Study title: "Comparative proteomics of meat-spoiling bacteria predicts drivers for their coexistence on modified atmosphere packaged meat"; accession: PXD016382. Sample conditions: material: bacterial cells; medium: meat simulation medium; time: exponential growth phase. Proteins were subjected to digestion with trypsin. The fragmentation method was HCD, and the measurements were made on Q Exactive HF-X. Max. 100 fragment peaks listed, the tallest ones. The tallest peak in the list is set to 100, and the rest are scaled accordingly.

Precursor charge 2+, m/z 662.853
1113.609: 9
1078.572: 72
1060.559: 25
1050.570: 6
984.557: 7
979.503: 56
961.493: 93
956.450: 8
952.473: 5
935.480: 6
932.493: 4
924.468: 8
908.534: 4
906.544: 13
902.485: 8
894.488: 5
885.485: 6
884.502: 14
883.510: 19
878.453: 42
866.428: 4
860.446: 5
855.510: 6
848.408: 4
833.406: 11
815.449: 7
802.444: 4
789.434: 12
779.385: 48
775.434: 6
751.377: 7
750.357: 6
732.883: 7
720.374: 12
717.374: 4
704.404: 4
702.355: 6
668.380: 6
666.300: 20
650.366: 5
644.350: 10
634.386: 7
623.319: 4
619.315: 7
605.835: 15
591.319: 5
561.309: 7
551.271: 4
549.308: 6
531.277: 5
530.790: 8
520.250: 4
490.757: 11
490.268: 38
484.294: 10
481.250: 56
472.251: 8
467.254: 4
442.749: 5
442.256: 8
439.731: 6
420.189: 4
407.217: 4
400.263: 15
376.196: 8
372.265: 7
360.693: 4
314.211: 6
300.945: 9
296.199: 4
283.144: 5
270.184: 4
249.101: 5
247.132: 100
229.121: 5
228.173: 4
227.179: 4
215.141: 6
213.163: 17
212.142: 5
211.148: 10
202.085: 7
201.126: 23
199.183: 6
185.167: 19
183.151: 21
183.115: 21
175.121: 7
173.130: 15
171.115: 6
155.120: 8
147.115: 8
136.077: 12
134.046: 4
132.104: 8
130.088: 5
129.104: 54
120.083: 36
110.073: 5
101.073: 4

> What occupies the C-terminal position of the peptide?
D, that is, aspartate.

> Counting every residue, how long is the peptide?
Length: 12 residues.

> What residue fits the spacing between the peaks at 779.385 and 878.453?
Subtraction gives 99.068, which matches the residue mass of valine (V) (99.068).

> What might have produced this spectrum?
KMFGSDIVTVID [high, 99%]

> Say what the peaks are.
247.132 [y2+] | 961.493 [b9-H2O+] | 1078.572 [b10+] | 979.503 [b9+] | 481.250 [b9-H2O++] | 779.385 [b7+] | 878.453 [b8+] | 120.083 [immonium F] | 1060.559 [b10-H2O+] | 201.126 [VT internal] | 183.115 [VT-H2O internal] | 666.300 [b6+] | 185.167 [IV-CO internal] | 213.163 [IV internal] | 173.130 [VT-CO internal] | 530.790 [b10-H2O++] | 439.731 [b8++] | 1050.570 [a10+] | 314.211 [IVT internal] | 531.277 [b10-NH3++] | 860.446 [b8-H2O+] | 229.121 [y2-H2O+] | 407.217 [b3+] | 134.046 [y1+] | 296.199 [IVT-H2O internal] | 551.271 [b5+]